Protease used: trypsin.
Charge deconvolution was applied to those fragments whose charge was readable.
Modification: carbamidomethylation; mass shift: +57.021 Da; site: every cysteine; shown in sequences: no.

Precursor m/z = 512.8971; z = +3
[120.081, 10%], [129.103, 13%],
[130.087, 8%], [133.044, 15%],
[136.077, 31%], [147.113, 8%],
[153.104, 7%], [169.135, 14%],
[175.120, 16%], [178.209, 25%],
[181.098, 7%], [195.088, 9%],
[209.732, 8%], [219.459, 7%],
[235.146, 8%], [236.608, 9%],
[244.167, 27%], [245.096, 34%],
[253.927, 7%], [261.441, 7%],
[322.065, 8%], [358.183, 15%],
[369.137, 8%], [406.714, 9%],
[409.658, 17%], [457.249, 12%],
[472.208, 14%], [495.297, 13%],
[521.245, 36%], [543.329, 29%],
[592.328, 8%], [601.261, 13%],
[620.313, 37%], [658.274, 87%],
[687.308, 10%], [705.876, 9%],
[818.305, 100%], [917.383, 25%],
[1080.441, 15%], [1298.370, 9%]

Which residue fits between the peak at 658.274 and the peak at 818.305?
The peaks are 160.031 apart, matching cysteine (C) with carbamidomethylation with residue mass 160.031.

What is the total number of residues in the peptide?
It has 12 residues.

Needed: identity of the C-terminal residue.
Arginine (R)

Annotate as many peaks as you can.
y1	175.120
y3	472.208
y3(2+)	236.608
y4	601.261
y5	658.274
y6	818.305
y6(2+)	409.658
y7	917.383
y8	1080.441
b4	457.249
b5	620.313
a2	169.135
int PM(ox)	245.096
int PM(ox)I	358.183
int PM(ox)IY	521.245
immonium C(cam)	133.044
immonium Y	136.077

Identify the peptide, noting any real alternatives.
1. VPM(ox)IYVCGECHR 99%